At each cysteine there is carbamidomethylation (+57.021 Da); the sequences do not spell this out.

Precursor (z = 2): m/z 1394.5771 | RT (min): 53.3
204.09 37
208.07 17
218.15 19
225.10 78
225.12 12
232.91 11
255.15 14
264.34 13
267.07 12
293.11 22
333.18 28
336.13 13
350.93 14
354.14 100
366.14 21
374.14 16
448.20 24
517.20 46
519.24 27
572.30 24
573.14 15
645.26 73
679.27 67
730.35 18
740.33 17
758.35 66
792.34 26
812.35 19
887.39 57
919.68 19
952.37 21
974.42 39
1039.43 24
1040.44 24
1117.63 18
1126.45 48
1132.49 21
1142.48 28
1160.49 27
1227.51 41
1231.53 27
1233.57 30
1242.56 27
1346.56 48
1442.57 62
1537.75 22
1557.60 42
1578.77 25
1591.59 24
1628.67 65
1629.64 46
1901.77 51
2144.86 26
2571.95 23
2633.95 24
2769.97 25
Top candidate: SHEYQLESWADSQTSSCLCADDAK
Reliability: near certain
Calculated monoisotopic mass: 2787.1388 Da | Precursor error: +0.3 ppm | Explained intensity: 69% | Cleavages seen: 20 of 23 | From protein: Alpha-2-macroglobulin-like protein 1 (A2ML1, A8K2U0) | Species: Homo sapiens | Residues the ladder does not order: S1-H2, S12-Q13, A23-K24
Fragment ions: 354.14 = b3, 225.10 = b2, 645.26 = b5, 679.27 = y6, 758.35 = b6, 1628.67 = y15, 1442.57 = y13, 887.39 = b7, 1901.77 = y17, 1346.56 = b11, 1126.45 = y10, 517.20 = b4, 1557.60 = y14, 1227.51 = y11, 974.42 = b8, 333.18 = y3, 1142.48 = b9-H2O, 1231.53 = b10, 519.24 = y5, 1160.49 = b9, 792.34 = y7, 1040.44 = y9 M+1, 1039.43 = y9, 448.20 = y4, 293.11 = EY internal, 952.37 = y8, 218.15 = y2, 730.35 = a6, 740.33 = b6-H2O, 336.13 = b3-H2O

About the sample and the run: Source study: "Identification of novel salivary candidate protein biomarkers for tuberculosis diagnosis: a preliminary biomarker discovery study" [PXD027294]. Sample: Homo sapiens. Conditions of this sample: material: saliva. The digest was prepared with trypsin. Instrument: Q Exactive (fragmentation by HCD).